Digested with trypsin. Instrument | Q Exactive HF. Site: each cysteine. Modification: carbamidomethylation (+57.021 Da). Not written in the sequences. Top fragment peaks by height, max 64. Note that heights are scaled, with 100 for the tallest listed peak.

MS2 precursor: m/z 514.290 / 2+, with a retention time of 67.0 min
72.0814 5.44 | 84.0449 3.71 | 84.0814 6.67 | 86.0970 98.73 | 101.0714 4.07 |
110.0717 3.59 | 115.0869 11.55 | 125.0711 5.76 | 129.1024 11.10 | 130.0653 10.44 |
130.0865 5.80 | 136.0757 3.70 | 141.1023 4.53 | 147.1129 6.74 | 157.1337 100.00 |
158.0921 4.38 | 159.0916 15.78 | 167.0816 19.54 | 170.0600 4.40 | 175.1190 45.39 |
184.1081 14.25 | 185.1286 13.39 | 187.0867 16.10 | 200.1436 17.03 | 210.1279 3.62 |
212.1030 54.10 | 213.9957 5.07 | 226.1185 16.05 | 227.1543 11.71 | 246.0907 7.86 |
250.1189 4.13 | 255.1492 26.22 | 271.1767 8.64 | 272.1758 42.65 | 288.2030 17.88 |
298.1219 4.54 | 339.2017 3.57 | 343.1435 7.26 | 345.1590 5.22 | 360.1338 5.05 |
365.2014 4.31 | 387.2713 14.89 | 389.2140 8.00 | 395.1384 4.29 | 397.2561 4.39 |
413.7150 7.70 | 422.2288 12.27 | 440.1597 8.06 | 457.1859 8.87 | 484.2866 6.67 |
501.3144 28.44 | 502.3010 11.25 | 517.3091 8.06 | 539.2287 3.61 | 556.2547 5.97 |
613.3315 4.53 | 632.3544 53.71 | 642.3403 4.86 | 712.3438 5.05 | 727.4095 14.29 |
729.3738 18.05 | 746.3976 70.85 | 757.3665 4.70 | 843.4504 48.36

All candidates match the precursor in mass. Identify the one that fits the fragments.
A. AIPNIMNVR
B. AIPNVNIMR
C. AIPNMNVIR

Result: C, AIPNMNVIR.

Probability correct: 0.99
Ions assigned:
mz,ion
72.0814,imm(V)
86.0970,imm(L/I)
157.1337,a2
158.0921,y1-NH3
175.1190,y1
184.1081,int. PN-CO
185.1286,b2
212.1030,int. PN
246.0907,int. NM
271.1767,y2-NH3
288.2030,y2
343.1435,int. PNM
345.1590,int. MNV
360.1338,int. NMN
387.2713,y3
413.7150,y7-NH3 2+
422.2288,y7 2+
457.1859,int. PNMN
484.2866,y4-NH3
501.3144,y4
556.2547,int. PNMNV
632.3544,y5
729.3738,y6-NH3
746.3976,y6
843.4504,y7